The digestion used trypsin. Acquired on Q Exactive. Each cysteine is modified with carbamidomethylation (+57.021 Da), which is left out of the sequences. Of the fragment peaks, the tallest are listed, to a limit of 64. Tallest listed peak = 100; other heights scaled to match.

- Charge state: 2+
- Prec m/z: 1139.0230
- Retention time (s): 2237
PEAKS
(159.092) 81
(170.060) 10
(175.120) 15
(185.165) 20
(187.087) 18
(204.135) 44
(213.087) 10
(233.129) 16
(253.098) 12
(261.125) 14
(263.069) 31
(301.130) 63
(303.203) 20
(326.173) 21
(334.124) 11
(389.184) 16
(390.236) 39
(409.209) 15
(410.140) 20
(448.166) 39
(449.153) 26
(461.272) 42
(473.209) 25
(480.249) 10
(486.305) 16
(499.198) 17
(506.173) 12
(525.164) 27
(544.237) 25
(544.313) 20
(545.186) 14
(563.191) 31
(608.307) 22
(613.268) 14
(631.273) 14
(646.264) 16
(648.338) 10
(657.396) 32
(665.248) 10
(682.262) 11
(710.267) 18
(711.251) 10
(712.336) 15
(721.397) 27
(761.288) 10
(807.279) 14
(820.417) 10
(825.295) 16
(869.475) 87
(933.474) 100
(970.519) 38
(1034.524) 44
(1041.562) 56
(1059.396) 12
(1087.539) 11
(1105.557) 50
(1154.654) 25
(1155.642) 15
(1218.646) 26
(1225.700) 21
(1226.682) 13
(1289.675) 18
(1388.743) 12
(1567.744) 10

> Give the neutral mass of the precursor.
2276.031 Da; that is (m/z − 1.00728) times 2.

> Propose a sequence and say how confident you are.
GGWM[Oxidation]DFDYAIATPDLM[Oxidation]ASVGK
Match probability: 0.99
Alternatives: none

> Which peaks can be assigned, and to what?
m/z 159.092: immonium W
m/z 204.135: y2
m/z 213.087: int(PD)
m/z 263.069: int(M[Oxidation]D)
m/z 301.130: b3
m/z 303.203: y3
m/z 326.173: int(PDL)
m/z 334.124: int(WM[Oxidation])
m/z 390.236: y4
m/z 410.140: int(M[Oxidation]DF)
m/z 448.166: b4
m/z 449.153: int(WM[Oxidation]D)
m/z 461.272: y5
m/z 473.209: int(PDLM[Oxidation])
m/z 499.198: b5-CH4SO
m/z 506.173: int(GWM[Oxidation]D)
m/z 525.164: int(M[Oxidation]DFD)
m/z 544.313: y6-CH4SO
m/z 545.186: b5-H2O
m/z 563.191: b5
m/z 608.307: y6
m/z 631.273: int(PDLM[Oxidation]AS)
m/z 646.264: b6-CH4SO
m/z 657.396: y7-CH4SO
m/z 710.267: b6
m/z 721.397: y7
m/z 761.288: b7-CH4SO
m/z 807.279: b7-H2O
m/z 825.295: b7
m/z 869.475: y9-CH4SO
m/z 933.474: y9
m/z 970.519: y10-CH4SO
m/z 1034.524: y10
m/z 1041.562: y11-CH4SO
m/z 1059.396: b9
m/z 1087.539: y11-H2O
m/z 1105.557: y11
m/z 1218.646: y12
m/z 1289.675: y13
m/z 1388.743: y14-CH4SO

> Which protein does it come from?
Large ribosomal subunit protein uL1 (rplA, A0A0K2G9K8), residues 102 to 122.

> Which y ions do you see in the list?
y2, y3, y4, y5, y6, y7, y9, y10, y11, y12 and y13.

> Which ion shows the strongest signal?
Peak m/z 933.474 -> y9: the last 9 residues (PDLMASVGK), charge 1+.

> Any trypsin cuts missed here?
Zero missed sites.